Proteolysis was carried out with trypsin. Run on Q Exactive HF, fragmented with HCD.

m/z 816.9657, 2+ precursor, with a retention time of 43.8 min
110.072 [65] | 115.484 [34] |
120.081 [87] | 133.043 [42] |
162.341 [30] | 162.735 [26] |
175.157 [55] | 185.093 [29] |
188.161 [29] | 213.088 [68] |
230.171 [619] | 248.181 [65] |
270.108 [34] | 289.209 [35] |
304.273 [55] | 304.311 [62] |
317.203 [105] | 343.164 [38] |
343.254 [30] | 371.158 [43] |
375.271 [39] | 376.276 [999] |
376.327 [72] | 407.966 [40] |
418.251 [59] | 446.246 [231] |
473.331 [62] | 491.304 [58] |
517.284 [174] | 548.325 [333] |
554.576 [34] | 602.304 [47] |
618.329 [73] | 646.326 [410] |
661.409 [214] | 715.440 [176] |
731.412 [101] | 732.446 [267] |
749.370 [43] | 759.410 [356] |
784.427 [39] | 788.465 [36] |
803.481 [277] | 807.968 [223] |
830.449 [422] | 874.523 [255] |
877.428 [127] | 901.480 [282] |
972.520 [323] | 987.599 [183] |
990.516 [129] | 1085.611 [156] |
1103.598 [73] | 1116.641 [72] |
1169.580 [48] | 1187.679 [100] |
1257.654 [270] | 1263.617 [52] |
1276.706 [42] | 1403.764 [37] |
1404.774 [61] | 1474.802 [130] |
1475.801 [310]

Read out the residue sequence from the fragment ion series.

Precursor m/z 816.9657, charge 2+, neutral mass 1631.917 Da.

y series, C-terminal end first, starting from the mass of water plus a proton (19.018):
y1 376.276: +357.258 = K(+229.16)
y2 491.304: +115.028 = D
y3 548.325: +57.021 = G
y4 661.409: +113.084 = L/I
y5 732.446: +71.037 = A
y6 803.481: +71.035 = A
y7 874.523: +71.042 = A
y8 987.599: +113.076 = L/I
y9 1116.641: +129.042 = E
y10 1187.679: +71.038 = A
Last y ion to MH+: 445.25 = a gap that may be D + T, or E + S, after taking off the terminal +229.16 (this step gives no order)

b fragments, read from the N-terminus, starting with one proton (1.007):
b1 317.203: +316.196 = S with the terminal +229.16
b2 446.246: +129.043 = E
b3 517.284: +71.038 = A
b4 646.326: +129.042 = E
b5 759.410: +113.084 = L/I
b6 830.449: +71.039 = A
b7 901.480: +71.031 = A
b8 972.520: +71.040 = A
b9 1085.611: +113.091 = L/I
b11 1257.654: +172.043 = a gap that may be D + G (this step gives no order)
Spacing between the final b ion and MH+ minus water: 357.26 = K(+229.16)

Result: [TMT6plex]-SEAELAAALGDK[TMT6plex], 1631.914 Da (calculated). Note that the steps do not separate L from I.

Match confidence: high
Ion assignments:
m/z 230.171: whole tag
m/z 289.209: a1
m/z 317.203: b1
m/z 376.276: y1
m/z 418.251: a2
m/z 446.246: b2
m/z 491.304: y2
m/z 517.284: b3
m/z 548.325: y3
m/z 618.329: a4
m/z 646.326: b4
m/z 661.409: y4
m/z 731.412: a5
m/z 732.446: y5
m/z 759.410: b5
m/z 803.481: y6
m/z 807.968: prec-H2O²⁺
m/z 830.449: b6
m/z 874.523: y7
m/z 901.480: b7
m/z 972.520: b8
m/z 987.599: y8
m/z 1085.611: b9
m/z 1116.641: y9
m/z 1187.679: y10
m/z 1257.654: b11